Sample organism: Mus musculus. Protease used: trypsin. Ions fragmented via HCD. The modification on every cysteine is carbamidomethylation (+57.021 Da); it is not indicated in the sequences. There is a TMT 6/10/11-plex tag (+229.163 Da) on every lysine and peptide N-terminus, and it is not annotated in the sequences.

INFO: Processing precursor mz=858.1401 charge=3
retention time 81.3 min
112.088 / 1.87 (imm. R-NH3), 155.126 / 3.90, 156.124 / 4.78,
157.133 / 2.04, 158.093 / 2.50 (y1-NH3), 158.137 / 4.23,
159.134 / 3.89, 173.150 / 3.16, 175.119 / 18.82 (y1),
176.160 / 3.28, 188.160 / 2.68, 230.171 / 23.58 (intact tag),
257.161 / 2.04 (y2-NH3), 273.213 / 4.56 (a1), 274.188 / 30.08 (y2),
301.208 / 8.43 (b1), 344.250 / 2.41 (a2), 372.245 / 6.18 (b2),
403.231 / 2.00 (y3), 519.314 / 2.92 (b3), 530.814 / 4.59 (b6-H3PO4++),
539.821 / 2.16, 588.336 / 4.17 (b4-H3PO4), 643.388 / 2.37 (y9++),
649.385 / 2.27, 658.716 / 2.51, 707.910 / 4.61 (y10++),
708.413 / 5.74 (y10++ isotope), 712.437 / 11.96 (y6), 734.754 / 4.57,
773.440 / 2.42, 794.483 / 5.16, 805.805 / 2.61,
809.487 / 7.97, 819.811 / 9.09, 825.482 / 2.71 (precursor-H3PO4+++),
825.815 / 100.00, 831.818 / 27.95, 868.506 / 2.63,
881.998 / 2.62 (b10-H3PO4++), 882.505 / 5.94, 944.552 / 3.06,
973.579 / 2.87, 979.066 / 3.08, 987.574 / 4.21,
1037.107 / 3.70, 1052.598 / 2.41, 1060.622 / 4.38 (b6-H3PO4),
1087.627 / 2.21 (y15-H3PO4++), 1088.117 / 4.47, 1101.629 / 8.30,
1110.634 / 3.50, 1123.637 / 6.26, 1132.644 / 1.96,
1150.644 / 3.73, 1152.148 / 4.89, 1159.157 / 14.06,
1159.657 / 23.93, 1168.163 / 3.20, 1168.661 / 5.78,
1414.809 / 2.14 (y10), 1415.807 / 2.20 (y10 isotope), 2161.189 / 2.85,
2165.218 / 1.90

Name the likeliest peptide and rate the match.
1) AAFS(ph)KDESKEPIVEVR [very high]

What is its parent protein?
Neural cell adhesion molecule 1 (Ncam1, P13595), residues 767 to 782.

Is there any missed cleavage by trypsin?
2 missed, following K5 and K9.

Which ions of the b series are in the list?
b1, b2 and b3.